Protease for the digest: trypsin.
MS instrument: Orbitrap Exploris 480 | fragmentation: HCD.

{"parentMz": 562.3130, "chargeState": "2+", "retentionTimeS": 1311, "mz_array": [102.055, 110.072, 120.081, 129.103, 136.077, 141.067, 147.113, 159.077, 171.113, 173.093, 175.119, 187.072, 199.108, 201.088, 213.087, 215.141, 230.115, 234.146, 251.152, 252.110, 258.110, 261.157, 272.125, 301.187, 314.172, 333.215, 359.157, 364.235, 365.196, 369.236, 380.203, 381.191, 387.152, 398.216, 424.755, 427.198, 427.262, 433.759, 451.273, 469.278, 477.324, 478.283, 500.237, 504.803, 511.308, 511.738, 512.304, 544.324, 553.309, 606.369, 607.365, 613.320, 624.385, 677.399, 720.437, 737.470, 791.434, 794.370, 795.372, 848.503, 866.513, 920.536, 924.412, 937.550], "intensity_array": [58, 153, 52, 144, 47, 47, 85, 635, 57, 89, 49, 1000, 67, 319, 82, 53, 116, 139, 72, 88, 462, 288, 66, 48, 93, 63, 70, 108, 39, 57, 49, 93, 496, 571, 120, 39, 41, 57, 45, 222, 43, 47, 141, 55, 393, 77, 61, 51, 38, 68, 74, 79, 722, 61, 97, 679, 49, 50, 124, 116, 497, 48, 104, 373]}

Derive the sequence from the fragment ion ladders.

Since the precursor at m/z 562.3130 has charge 2+, its neutral mass is 1122.611 Da.

y ladder, read from the C-terminal end, beginning with water plus a proton (19.018):
y1 147.113: +128.095 = K
y2 261.157: +114.044 = N
y3 398.216: +137.059 = H
y5 624.385: +226.169 = a mass that would fit L/I + L/I
y6 737.470: +113.085 = L/I
y7 866.513: +129.043 = E
y8 937.550: +71.037 = A
MH+ - last y ion: 186.07 = possibly W, or A + D, or E + G (order not shown)

From the N-terminus, the b series, with one proton (1.007) as its origin:
b(n) 187.072: +186.065 = possibly W, or A + D, or E + G (order not shown)
b(n) 258.110: +71.038 = A
b(n) 387.152: +129.042 = E
b(n) 500.237: +113.085 = L/I
b(n) 613.320: +113.083 = L/I

From b 613.320, y 398.216 and the neutral mass: 113.09 = L/I

These steps get as far as <gap 186.065>AELLLHNK, leaving the gaps open. Any L could be I.

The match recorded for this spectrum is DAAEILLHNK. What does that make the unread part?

The gap of 186.065 is DA, calculated 186.064.
Its calculated mass is 1122.603 Da, and the precursor gives 1122.611.

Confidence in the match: confident
What each peak is:
imm. E 102.055
imm. H 110.072
y(1)-H2O+ 129.103
y(1)+ 147.113
a(2)+ 159.077
internal AE-CO 173.093
b(2)+ 187.072
internal AE 201.088
a(3)+ 230.115
internal LH 251.152
internal HN 252.110
b(3)+ 258.110
y(2)+ 261.157
internal AAE 272.125
internal AEI 314.172
a(4)+ 359.157
internal LLH 364.235
internal LHN 365.196
y(6)++ 369.236
y(3)-H2O+ 380.203
y(3)-NH3+ 381.191
b(4)+ 387.152
y(3)+ 398.216
y(7)-H2O++ 424.755
y(7)++ 433.759
y(8)++ 469.278
internal LLHN 478.283
b(5)+ 500.237
parent-H2O++ 553.309
b(6)+ 613.320
y(5)+ 624.385
y(6)-NH3+ 720.437
y(6)+ 737.470
y(7)-H2O+ 848.503
y(7)+ 866.513
y(8)+ 937.550